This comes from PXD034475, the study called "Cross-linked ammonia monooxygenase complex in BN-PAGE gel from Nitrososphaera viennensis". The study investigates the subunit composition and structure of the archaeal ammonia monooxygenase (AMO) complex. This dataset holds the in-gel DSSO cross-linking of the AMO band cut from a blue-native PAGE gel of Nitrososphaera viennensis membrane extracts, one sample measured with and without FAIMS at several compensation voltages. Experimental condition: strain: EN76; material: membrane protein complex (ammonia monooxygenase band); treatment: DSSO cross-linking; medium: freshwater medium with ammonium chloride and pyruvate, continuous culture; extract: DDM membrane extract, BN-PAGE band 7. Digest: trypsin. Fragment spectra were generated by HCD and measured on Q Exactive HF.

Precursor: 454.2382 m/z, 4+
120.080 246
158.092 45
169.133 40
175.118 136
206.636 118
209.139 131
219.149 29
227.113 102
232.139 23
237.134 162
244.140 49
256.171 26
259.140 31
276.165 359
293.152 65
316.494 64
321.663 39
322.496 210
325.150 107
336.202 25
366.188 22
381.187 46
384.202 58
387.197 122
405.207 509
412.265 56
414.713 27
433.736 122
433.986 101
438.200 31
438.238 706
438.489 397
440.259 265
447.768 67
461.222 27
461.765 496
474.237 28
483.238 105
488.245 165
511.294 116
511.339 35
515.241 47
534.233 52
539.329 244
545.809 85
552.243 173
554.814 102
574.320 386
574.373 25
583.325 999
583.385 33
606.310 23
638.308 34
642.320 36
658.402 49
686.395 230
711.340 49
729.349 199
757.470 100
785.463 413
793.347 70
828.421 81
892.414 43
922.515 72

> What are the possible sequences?
  SRPVVFVHVSGPM[Oxidation]ETR: 99%

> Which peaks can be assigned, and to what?
583.325 b11^2, 438.238 parent-64^4, 405.207 y3, 461.765 b8^2, 785.463 b7, 438.489 parent-64^4 isotope, 574.320 b11-18^2, 276.165 y2, 440.259 b4, 120.080 immonium F, 539.329 b5, 686.395 b6, 729.349 y7-64, 552.243 y4, 488.245 y4-64, 237.134 int VH, 175.118 y1, 209.139 int VH-28, 387.197 y3-18, 511.294 b9^2, 325.150 y5^2, 483.238 y9-64^2, 227.113 b2-17, 554.814 b10^2, 757.470 a7, 545.809 b10-18^2, 828.421 y8-64, 922.515 b8, 793.347 y7, 293.152 y5-64^2, 384.202 int FVH, 412.265 a4, 534.233 y4-18, 658.402 a6, 244.140 b2, 515.241 y9^2, 381.187 int HVSG, 158.092 y1-17, 892.414 y8, 642.320 y6-64, 638.308 y11^2, 259.140 y2-17, 438.200 y8-17^2, 336.202 int VHV, 606.310 y11-64^2

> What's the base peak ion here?
The peak at m/z 583.325 is assigned to b11^2, which represents the first 11 residues (SRPVVFVHVSG), charge 2+.

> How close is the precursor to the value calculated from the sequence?
Theory gives m/z 454.2399; the error is then -3.7 ppm.

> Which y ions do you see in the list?
y1, y2, y3, y4, y5, y7, y8, y9 and y11.

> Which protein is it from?
Putative glycosyltransferase (NVIE_004520, A0A060HM41), residues 221 to 236.